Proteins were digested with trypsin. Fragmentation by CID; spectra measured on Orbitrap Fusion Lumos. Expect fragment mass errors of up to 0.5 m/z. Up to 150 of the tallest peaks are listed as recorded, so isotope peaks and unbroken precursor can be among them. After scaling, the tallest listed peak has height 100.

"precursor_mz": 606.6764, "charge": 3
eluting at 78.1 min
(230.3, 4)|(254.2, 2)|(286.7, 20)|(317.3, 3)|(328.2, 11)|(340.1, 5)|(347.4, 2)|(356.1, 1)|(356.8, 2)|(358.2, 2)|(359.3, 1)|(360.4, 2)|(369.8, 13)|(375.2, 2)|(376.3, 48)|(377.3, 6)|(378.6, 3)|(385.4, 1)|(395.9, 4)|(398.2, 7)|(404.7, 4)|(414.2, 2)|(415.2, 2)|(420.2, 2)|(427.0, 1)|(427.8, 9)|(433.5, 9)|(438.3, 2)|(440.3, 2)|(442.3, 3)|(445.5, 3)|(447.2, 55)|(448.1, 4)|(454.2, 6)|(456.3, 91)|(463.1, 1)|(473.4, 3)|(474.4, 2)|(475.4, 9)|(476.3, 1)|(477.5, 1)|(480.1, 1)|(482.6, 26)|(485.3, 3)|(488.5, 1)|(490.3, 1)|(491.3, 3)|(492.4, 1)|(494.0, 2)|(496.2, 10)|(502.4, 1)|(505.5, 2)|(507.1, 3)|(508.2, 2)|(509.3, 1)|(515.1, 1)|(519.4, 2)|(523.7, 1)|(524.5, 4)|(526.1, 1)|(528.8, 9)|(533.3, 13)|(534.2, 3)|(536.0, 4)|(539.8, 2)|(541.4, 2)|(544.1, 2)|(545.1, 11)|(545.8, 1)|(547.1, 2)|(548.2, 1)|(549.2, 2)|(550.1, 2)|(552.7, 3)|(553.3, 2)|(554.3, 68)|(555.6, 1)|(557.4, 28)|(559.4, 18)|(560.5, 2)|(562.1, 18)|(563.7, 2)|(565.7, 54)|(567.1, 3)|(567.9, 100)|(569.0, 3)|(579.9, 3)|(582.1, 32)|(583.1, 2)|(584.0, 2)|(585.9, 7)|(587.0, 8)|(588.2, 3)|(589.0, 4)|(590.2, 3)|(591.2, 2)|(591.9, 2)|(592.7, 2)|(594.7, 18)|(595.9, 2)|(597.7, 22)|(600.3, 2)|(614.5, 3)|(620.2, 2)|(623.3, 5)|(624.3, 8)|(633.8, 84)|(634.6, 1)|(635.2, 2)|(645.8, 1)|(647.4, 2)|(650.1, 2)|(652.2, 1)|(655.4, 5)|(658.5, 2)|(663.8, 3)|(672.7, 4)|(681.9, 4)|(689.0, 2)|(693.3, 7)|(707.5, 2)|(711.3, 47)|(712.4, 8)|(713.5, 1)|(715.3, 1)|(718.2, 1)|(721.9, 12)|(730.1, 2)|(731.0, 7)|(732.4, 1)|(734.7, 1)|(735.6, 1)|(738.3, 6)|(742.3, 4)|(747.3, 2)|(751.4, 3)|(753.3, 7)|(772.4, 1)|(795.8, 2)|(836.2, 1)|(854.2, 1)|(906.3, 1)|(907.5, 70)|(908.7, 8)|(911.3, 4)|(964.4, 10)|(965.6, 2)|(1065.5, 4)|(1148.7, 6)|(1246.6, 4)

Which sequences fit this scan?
{"[+229.1629]-SPPLSPVGTT[+79.9663]PVK[+229.1629]": "99%"}

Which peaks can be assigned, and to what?
376.3 (y1), 475.4 (y2), 286.7 (y3^2+), 753.3 (y4), 427.8 (y5^2+), 911.3 (y6), 456.3 (y6^2+), 597.7 (y9^2+), 751.4 (y12^2+), 317.3 (b1), 414.2 (b2), 624.3 (b4), 711.3 (b5), 907.5 (b7), 964.4 (b8), 482.6 (b8^2+), 1065.5 (b9), 533.3 (b9^2+), 1246.6 (b10), 721.9 (b12^2+), 655.4 (y4-H3PO4), 328.2 (y4-H3PO4^2+), 447.2 (y6-H2O^2+), 545.1 (y8-H2O^2+), 693.3 (b5-H2O), 1148.7 (b10-H3PO4), 623.3 (b11-H3PO4^2+), 554.3 (y8^2+ or y3-H2O), 476.3 (y2 13C), 712.4 (b5 13C), 965.6 (b8 13C)